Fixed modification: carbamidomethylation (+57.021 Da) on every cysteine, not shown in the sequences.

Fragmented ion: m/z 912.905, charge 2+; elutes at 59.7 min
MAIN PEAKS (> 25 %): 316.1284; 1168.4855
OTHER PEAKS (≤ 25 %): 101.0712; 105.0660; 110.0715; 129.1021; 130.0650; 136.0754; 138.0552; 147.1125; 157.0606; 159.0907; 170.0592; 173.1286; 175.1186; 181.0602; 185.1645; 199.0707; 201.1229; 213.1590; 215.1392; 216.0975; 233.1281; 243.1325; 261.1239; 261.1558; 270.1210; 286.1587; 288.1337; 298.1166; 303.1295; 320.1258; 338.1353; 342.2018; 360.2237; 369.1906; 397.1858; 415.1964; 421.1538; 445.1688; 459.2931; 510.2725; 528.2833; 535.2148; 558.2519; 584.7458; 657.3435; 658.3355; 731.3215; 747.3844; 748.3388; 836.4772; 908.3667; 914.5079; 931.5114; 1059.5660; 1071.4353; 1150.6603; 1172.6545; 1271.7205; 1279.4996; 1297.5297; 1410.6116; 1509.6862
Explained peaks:
101.07,imm(Q)
136.08,imm(Y)
159.09,imm(W)
175.12,y1
185.16,internal VL-CO
213.16,internal VL
215.14,internal LE-CO
233.13,internal PY-CO
243.13,internal LE
261.12,internal PY
288.13,a2
298.12,b2-H2O
316.13,b2
342.20,internal VLE
397.19,b3-H2O
415.20,b3
421.15,internal PYC
510.27,b4-H2O
528.28,b4
584.75,y9^2
748.34,y6
908.37,y7
1071.44,y8
1168.49,y9
1297.53,y10
1410.61,y11
1509.69,y12
Proposed sequence: EWVLEPYCPSTCQR (near certain, 99%)
Modified residues: only the fixed ones | Formula: C79H117N21O25S2 | Cleavages seen: 8 of 13 | Protein: Tektin bundle-interacting protein 1 (TEKTIP1, A6NCJ1) | Location: 186-199 | Protein's organism: Homo sapiens | Observed mass: 1823.795 Da | Residues whose order the peaks leave open: E1-W2, P9-Q13

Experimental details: This one is from Homo sapiens. Sample details: material: ejaculated spermatozoa. Protease used: trypsin. The peptide ions were fragmented by HCD.